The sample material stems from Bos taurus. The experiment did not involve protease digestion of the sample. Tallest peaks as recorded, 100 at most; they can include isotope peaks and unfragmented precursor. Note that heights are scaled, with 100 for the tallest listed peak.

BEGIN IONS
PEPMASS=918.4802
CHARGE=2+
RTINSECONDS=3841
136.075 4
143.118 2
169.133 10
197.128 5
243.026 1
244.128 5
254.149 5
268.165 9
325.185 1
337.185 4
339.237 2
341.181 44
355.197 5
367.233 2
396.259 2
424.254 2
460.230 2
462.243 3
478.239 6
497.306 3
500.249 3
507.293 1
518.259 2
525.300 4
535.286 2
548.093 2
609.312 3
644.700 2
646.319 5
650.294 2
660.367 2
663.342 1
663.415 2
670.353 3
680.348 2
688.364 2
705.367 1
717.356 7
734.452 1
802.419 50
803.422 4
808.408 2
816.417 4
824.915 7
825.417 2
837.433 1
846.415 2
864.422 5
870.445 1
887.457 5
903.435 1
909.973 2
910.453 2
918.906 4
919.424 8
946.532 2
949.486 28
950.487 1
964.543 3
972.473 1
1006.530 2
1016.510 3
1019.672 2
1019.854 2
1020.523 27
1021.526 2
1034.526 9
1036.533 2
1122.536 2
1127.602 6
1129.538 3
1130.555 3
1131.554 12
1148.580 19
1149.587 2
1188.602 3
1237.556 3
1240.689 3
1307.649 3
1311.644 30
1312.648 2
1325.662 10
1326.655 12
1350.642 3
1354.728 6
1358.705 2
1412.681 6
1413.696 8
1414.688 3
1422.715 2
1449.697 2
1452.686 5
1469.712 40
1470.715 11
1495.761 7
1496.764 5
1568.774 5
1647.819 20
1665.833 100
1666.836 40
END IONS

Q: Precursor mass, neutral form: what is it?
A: Using (m/z − 1.00728) × 2, the mass is 1834.946 Da.

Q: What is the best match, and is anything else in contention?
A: GLPVGTYQAFPNIHPPQ (prob. 99%)

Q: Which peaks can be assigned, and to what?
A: y(2) +PQ at 244.13, y(3) +P at 341.18, y(4) +H at 478.24, y(6) +NI at 705.37, y(7) +P at 802.42, y(8) +F at 949.49, y(9) +A at 1020.52, y(10) +Q at 1148.58, y(11) +Y at 1311.64, y(12) +T at 1412.68, y(13) +G at 1469.71, y(14) +V at 1568.77, y(15) +P at 1665.83, b(3) +GLP at 268.17, b(4) +V at 367.23, b(5) +G at 424.25, b(6) +T at 525.30, b(7) +Y at 688.36, b(8) +Q at 816.42, b(9) +A at 887.46, b(10) +F at 1034.53, b(13) +PNI at 1358.71, b(14) +H at 1495.76, y(4)-H2O at 460.23, y(10)-NH3 at 1131.55, y(13)-NH3 at 1452.69, y(15)-H2O at 1647.82, b(6)-H2O at 507.29, b(7)-H2O at 670.35, b(10)-H2O at 1016.51, a(2) at 143.12, a(4) at 339.24, a(5) at 396.26, a(6) at 497.31, a(7) at 660.37, a(10) at 1006.53, PV-CO internal at 169.13, PV internal at 197.13, PVG internal at 254.15, PNI internal at 325.19, PVGT internal at 355.20, PNIH internal at 462.24, PVGTY internal at 518.26, PVGTYQ internal at 646.32, immonium Y at 136.08, y(7) isotope at 803.42, y(8) isotope at 950.49, y(9) isotope at 1021.53, y(10) isotope at 1149.59, y(11) isotope at 1312.65, y(12) isotope at 1413.70, y(12) 2nd isotope at 1414.69, y(13) isotope at 1470.72, b(14) isotope at 1496.76, y(15) isotope at 1666.84

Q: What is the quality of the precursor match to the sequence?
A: The computed m/z is 918.4756; the error is therefore +5.0 ppm.